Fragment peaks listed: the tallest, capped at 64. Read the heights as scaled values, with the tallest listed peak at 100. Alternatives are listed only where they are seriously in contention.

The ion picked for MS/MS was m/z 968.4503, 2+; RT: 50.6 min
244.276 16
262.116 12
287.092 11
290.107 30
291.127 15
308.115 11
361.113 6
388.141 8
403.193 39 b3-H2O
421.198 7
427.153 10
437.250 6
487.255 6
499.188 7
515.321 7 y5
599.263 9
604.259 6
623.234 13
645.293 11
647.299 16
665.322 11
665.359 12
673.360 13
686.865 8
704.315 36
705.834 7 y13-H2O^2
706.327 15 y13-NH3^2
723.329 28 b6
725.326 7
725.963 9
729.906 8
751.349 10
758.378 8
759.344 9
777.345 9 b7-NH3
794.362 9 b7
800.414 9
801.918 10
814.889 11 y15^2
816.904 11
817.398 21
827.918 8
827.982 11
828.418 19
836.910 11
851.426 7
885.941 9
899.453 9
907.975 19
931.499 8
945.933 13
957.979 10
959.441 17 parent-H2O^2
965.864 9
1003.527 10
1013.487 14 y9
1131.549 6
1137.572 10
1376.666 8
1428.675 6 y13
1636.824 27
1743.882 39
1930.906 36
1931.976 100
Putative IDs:
  [+57.0215]-YSISNTAEYGDYITGPK: tentative
Measured neutral mass: 1934.886 Da

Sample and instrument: Protein cleavage by trypsin.